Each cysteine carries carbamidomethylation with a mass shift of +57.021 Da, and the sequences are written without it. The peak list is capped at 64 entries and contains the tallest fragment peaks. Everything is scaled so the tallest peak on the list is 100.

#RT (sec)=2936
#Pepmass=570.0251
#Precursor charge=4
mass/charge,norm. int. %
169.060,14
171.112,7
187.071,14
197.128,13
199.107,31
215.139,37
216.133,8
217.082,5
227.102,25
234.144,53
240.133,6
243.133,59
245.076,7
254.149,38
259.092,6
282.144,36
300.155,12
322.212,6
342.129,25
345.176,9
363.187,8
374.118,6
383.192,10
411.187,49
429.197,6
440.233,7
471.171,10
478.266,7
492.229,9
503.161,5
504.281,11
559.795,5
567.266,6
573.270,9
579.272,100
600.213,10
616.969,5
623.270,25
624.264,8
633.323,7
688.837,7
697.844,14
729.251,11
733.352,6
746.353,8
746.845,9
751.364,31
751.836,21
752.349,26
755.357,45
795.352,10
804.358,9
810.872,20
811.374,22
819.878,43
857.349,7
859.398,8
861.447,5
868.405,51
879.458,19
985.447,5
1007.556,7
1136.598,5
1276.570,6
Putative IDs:
1. EGLELPEDEEEKKKMEESK, 99%
Elemental formula: C95H157N23O39S; Calculated monoisotopic mass: 2276.0730 Da; Mass error: -0.7 ppm; Observed mass: 2276.071 Da
Assigned peaks: 234.144 is y2, 363.187 is y3, 492.229 is y4, 623.270 is y5, 751.364 is y6, 879.458 is y7, 440.233 is y7²⁺, 1007.556 is y8, 504.281 is y8²⁺, 1136.598 is y9, 633.323 is y10²⁺, 697.844 is y11²⁺, 755.357 is y12²⁺, 819.878 is y13²⁺, 868.405 is y14²⁺, 579.272 is y14³⁺, 616.969 is y15³⁺, 187.071 is b2, 300.155 is b3, 429.197 is b4, 216.133 is y2-H2O, 345.176 is y3-H2O, 733.352 is y6-H2O, 861.447 is y7-H2O, 559.795 is y9-H2O²⁺, 688.837 is y11-H2O²⁺, 746.353 is y12-H2O²⁺, 746.845 is y12-NH3²⁺, 810.872 is y13-H2O²⁺, 859.398 is y14-H2O²⁺, 169.060 is b2-H2O, 282.144 is b3-H2O, 411.187 is b4-H2O, 171.112 is int. GL, 199.107 is int. PE-CO, 215.139 is int. LE-CO, 217.082 is int. ES, 227.102 is int. PE, 243.133 is int. LE, 245.076 is int. ED, 259.092 is int. EE, 342.129 is int. PED, 374.118 is int. EDE, 471.171 is int. PEDE, 503.161 is int. EDEE, 600.213 is int. PEDEE, 729.251 is int. PEDEEE, 811.374 is y13-H2O²⁺+i

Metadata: The biological source of the sample is Homo sapiens. Enzyme: trypsin. Fragmented by HCD.